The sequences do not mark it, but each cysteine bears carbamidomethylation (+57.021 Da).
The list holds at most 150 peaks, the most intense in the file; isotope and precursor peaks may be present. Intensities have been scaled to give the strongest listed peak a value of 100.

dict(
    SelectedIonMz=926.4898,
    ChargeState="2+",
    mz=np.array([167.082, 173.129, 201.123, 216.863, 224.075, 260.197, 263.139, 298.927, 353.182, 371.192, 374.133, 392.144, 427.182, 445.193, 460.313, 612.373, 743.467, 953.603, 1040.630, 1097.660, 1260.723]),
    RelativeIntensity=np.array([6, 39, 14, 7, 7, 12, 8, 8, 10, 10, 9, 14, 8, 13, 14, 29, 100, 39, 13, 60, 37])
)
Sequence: SLEDFYGSPIPSVSLKL
Match probability: 99%
Modified residues: none; Molecular formula: C86H134N18O27; Precursor error: -0.8 ppm; Matched intensity: 90%; Cleavages seen: 9 of 16; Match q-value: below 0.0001; Measured neutral mass: 1850.965 Da; Order not fixed by the main ion series: S1-L2, E3-D4, P9-I10, P11-V13, S14-L15, K16-L17
Assignments: 743.467 y7 | 1097.660 y11 | 173.129 a2 | 953.603 y9 | 1260.723 y12 | 612.373 int(PSVSLK) | 392.144 int(EDF) | 201.123 b2 | 460.313 y4 | 445.193 b4 | 1040.630 y10 | 260.197 y2 | 371.192 int(PSVS) | 374.133 int(EDF-18) | 427.182 b4-18

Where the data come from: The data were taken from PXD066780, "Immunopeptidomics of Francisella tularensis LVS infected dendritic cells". Protease treatment was omitted before the peptides were measured. Instrument | Q Exactive.